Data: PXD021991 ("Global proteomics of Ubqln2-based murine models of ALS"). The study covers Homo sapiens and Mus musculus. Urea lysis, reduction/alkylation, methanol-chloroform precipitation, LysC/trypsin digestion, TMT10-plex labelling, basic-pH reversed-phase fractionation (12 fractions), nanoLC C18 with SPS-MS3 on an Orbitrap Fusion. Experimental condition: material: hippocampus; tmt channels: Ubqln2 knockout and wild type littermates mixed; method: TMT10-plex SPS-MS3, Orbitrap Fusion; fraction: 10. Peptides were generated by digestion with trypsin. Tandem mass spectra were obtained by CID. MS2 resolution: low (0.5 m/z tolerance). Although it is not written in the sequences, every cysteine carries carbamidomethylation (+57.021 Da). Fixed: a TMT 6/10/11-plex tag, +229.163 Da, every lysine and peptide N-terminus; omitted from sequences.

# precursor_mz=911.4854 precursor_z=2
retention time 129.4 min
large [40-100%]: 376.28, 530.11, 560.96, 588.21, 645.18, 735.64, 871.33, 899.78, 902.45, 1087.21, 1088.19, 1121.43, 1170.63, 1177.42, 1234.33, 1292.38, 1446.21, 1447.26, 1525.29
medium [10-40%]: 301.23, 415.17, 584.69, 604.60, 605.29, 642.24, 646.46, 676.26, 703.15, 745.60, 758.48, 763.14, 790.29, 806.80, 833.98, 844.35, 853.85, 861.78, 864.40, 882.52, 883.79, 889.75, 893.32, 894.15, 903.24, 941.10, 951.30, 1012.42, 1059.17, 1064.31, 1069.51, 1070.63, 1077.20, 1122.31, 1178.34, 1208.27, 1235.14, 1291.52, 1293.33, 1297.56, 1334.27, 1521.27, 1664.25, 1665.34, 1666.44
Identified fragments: [(376.28, "y1 +K"), (588.21, "y3 +PD"), (864.40, "y5 +EF"), (951.30, "y6 +S"), (1064.31, "y7 +L"), (1177.42, "y8 +L"), (1292.38, "y9 +D"), (301.23, "b1 +A"), (415.17, "b2 +N"), (530.11, "b3 +D"), (645.18, "b4 +D"), (871.33, "b6 +LL"), (1087.21, "b8 +SE"), (1234.33, "b9 +F"), (1069.51, "b8-H2O"), (902.45, "precursor-H2O^2+"), (1070.63, "b8-H2O isotope"), (1088.19, "b8 isotope"), (1178.34, "y8 isotope"), (1235.14, "b9 isotope"), (1293.33, "y9 isotope")]
Best match: ANDDLLSEFPDK - 0.99
Modified residues: only the fixed ones | Molecular formula: C75[13C]8H130N16[15N]2O27 | Calculated mass: 1820.9562 Da | Precursor error: +0.0 ppm | Cleavages seen: 10 of 11 | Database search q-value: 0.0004